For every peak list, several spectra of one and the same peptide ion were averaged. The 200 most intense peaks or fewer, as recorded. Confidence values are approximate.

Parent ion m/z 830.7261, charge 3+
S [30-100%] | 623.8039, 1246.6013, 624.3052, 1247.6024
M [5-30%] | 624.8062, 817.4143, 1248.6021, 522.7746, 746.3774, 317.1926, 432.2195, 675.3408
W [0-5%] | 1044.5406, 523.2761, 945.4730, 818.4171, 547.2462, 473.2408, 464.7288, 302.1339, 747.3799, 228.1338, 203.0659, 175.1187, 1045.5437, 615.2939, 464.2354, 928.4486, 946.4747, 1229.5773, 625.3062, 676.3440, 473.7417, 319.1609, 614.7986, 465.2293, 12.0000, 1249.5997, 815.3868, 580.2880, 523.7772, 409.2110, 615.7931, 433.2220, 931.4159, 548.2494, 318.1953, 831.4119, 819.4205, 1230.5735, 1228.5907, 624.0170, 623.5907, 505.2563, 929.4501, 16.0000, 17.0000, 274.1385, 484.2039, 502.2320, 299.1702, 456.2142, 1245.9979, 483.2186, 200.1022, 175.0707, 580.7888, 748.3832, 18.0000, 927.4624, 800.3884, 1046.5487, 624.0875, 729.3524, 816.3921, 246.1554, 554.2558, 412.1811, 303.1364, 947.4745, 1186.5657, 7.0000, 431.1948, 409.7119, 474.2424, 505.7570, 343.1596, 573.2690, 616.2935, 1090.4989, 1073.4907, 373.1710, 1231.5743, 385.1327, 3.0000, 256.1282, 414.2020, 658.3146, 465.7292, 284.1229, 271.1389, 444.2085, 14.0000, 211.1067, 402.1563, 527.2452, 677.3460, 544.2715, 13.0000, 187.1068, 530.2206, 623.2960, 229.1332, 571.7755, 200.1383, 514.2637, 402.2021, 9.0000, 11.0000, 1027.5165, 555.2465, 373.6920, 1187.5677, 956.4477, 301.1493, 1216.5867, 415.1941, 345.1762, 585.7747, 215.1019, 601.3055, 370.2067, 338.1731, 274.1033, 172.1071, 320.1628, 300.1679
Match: DQLSNDVNAMRSDVQAAKDDAAR (strong)
Chemical formula: C98H164N34O40S
Calculated mass: 2489.1565 Da
Share of listed intensity explained: 96%
Bond coverage: 13 of 22
Source protein: Major outer membrane lipoprotein Lpp (lpp, P69776)
Residues the ladder does not order: D1-S4, N5-R11
Marked peaks: 623.8039 -> y12++ | 1246.6013 -> y12 | 624.3052 -> y12++ 13C | 1247.6024 -> y12 13C | 624.8062 -> y12++ 13C2 | 817.4143 -> y8 | 1248.6021 -> y12 13C2 | 522.7746 -> y10++ | 746.3774 -> y7 | 317.1926 -> y3 | 432.2195 -> y4 | 675.3408 -> y6 | 1044.5406 -> y10 | 523.2761 -> y10++ 13C | 945.4730 -> y9 | 818.4171 -> y8 13C | 547.2462 -> y5 | 473.2408 -> y9++ | 464.7288 -> y9-NH3++ | 302.1339 -> internal SDV | 747.3799 -> y7 13C | 228.1338 -> internal VQ | 203.0659 -> internal SD | 175.1187 -> y1 | 1045.5437 -> y10 13C | 615.2939 -> y12-NH3++ | 464.2354 -> y9-H2O++ | 928.4486 -> y9-NH3 | 946.4747 -> y9 13C | 1229.5773 -> y12-NH3 | 625.3062 -> y12++ 13C3 | 676.3440 -> y6 13C | 473.7417 -> y9++ 13C | 614.7986 -> y12-H2O++ | 465.2293 -> y9-NH3++ 13C | 1249.5997 -> y12 13C3 | 580.2880 -> y11++ | 523.7772 -> y10++ 13C2 | 409.2110 -> y8++ | 615.7931 -> y12-NH3++ 13C | 433.2220 -> y4 13C | 548.2494 -> y5 13C | 318.1953 -> y3 13C | 819.4205 -> y8 13C2 | 1230.5735 -> y12-NH3 13C | 1228.5907 -> y12-H2O | 929.4501 -> y9-NH3 13C | 299.1702 -> internal VQA | 200.1022 -> internal QA | 175.0707 -> internal SD-CO | 580.7888 -> y11++ 13C | 748.3832 -> y7 13C2 | 927.4624 -> y9-H2O | 800.3884 -> y8-NH3 | 1046.5487 -> y10 13C2 | 729.3524 -> y7-NH3 | 246.1554 -> y2 | 303.1364 -> internal SDV 13C | 947.4745 -> y9 13C2 | 409.7119 -> y8++ 13C | 474.2424 -> y9++ 13C2 | 343.1596 -> internal DVQ | 616.2935 -> y12-NH3++ 13C2 | 1231.5743 -> y12-NH3 13C2 | 414.2020 -> y4-H2O | 658.3146 -> y6-NH3 | 465.7292 -> y9-NH3++ 13C2 | 284.1229 -> internal SDV-H2O | 271.1389 -> internal QAA | 444.2085 -> b4 | 677.3460 -> y6 13C2 | 187.1068 -> internal DV-CO | 530.2206 -> y5-NH3 | 229.1332 -> internal VQ 13C | 571.7755 -> y11-NH3++ | 200.1383 -> internal AK | 514.2637 -> y10-NH3++ | 1027.5165 -> y10-NH3 | 373.6920 -> y7++ | 415.1941 -> y4-NH3 | 215.1019 -> internal DV | 370.2067 -> internal VQAA | 338.1731 -> y6++ | 172.1071 -> internal QA-CO | 300.1679 -> y3-NH3

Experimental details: The sample originates from Escherichia coli. The spectra were recorded with HCD fragmentation.